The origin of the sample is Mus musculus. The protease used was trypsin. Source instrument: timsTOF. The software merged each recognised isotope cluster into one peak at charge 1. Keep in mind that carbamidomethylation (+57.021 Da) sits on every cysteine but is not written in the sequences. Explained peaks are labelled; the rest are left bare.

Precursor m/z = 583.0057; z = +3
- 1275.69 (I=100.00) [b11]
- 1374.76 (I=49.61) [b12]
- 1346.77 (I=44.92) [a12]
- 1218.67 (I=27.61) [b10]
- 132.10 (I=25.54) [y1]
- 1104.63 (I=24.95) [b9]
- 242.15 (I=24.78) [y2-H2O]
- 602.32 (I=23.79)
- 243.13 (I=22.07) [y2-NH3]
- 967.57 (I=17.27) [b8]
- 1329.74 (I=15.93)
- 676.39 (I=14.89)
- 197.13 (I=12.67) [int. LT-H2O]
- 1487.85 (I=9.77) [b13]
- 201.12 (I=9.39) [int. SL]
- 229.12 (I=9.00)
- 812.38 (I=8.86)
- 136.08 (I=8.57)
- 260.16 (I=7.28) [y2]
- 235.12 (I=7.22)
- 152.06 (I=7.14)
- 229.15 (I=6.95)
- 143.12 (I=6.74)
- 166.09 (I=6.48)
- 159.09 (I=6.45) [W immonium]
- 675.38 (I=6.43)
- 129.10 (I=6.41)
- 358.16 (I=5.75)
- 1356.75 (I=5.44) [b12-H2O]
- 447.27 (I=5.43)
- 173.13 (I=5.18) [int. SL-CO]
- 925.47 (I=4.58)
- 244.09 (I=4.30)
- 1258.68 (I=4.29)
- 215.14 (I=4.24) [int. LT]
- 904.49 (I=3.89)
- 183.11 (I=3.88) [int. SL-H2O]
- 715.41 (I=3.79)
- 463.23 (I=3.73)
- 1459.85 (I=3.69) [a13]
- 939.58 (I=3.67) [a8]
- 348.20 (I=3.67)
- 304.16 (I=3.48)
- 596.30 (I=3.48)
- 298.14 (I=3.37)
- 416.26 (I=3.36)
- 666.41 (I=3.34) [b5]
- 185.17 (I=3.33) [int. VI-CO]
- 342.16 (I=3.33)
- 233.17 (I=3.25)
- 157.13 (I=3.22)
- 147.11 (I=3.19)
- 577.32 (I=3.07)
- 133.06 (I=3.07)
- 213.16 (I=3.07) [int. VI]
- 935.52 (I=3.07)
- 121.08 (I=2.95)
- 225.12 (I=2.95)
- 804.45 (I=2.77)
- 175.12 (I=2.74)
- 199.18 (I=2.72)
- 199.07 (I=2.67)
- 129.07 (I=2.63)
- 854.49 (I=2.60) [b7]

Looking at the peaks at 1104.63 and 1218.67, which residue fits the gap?
Gap: 114.04 | Match: asparagine (N) | Residue mass: 114.04

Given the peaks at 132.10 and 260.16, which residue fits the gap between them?
Gap of 128.06 observed, consistent with residue mass 128.06 for glutamine (Q).

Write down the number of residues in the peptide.
It has 15 residues.

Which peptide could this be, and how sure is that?
RPWILTSLHNGVIQL
Probability correct: 0.99
Lower-ranked matches: -

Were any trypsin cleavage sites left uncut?
It has none.

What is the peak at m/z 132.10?
That peak, m/z 132.10, is y1: the last residue (L), charge 1+.

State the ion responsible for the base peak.
m/z 1275.69 represents b11, namely the first 11 residues (RPWILTSLHNG), charge 1+.

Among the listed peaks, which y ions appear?
y1 and y2.